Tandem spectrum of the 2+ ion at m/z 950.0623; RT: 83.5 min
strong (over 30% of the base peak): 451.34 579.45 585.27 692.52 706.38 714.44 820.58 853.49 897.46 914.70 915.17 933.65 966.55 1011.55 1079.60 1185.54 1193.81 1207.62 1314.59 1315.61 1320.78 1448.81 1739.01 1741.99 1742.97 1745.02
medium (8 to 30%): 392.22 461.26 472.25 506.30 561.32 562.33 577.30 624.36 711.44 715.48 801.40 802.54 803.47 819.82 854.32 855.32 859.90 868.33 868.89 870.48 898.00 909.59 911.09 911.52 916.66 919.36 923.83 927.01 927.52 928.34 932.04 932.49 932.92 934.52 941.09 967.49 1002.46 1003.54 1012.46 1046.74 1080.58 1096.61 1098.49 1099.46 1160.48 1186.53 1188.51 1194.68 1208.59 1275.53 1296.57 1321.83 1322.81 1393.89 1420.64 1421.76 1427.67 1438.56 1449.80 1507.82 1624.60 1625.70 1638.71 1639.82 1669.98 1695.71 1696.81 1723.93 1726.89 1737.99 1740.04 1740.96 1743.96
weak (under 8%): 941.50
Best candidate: (+304.21)-SNAEFLLQIQK(+304.21) (prob. 0.99)
Modified residues: a TMTpro tag on the N-terminus and a TMTpro tag on K11
Calculated mass: 1898.1122 Da
Precursor mass error: -1.2 ppm
Matched intensity: 40%
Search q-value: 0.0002
Organism: Streptomyces formicae
Neutral mass: 1898.110 Da
Order taken from the database: none
Fragment assignments:
mz,ion
392.22,b1
451.34,y1
506.30,b2
561.32,y2-H2O
577.30,b3
579.45,y2
692.52,y3
706.38,b4
820.58,y4
853.49,b5
854.32,b5 iso1
933.65,y5
934.52,y5 iso1
941.09,parent-H2O 2+
966.55,b6
967.49,b6 iso1
1046.74,y6
1079.60,b7
1080.58,b7 iso1
1193.81,y7
1194.68,y7 iso1
1207.62,b8
1208.59,b8 iso1
1320.78,b9
1321.83,b9 iso1
1322.81,y8
1393.89,y9
1448.81,b10
1449.80,b10 iso1
1507.82,y10

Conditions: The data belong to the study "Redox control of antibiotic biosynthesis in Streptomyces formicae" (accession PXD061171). The sample derives from Streptomyces formicae. The sample: material: whole-cell biomass; medium: SFM agar; time: 5 days growth. Peptides were produced with trypsin as the protease. Which instrument and fragmentation? Orbitrap Eclipse and CID. Fragments were measured at unit resolution, so match them within 0.5 m/z.